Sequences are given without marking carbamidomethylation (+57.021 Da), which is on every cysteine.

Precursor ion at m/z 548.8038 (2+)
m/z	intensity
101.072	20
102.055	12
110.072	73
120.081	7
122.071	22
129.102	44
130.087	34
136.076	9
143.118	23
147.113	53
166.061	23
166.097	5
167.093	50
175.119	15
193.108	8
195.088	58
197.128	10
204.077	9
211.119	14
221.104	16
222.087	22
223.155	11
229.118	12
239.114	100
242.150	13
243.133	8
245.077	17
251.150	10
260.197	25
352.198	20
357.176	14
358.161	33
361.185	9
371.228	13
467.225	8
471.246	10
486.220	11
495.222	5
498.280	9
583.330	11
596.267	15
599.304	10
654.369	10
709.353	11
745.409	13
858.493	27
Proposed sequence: THLN(+0.98)ELQIK
Reliability: 99%
Formula: C48H81N13O16
Monoisotopic mass: 1095.5924 Da
Explained intensity: 67%
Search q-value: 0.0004
Fragment annotation: y1 +K = 147.11, y2 +I = 260.20, y6 = 745.41, y7 +L = 858.49, y8^2 +H = 498.28, b2 +TH = 239.11, b3 +L = 352.20, b4 +N(+0.98) = 467.23, b5 +E = 596.27, b6 +L = 709.35, y1-18 = 129.10, y1-17 = 130.09, y3-17 = 371.23, b2-18 = 221.10, a2 = 211.12, int(HL-28) = 223.16, int(LN(+0.98)) = 229.12, int(LQ) = 242.15, int(EL) = 243.13, int(N(+0.98)E) = 245.08, int(HL) = 251.15, int(LN(+0.98)E) = 358.16, int(LN(+0.98)EL) = 471.25, int(N(+0.98)ELQ) = 486.22, int(HLN(+0.98)E) = 495.22, immonium Q = 101.07, immonium E = 102.06, immonium H = 110.07

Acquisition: The sample is from Rattus norvegicus. Recorded for this sample: method: nanoLC-MS/MS, data-dependent acquisition, label-free. Peptides were generated by digestion with trypsin.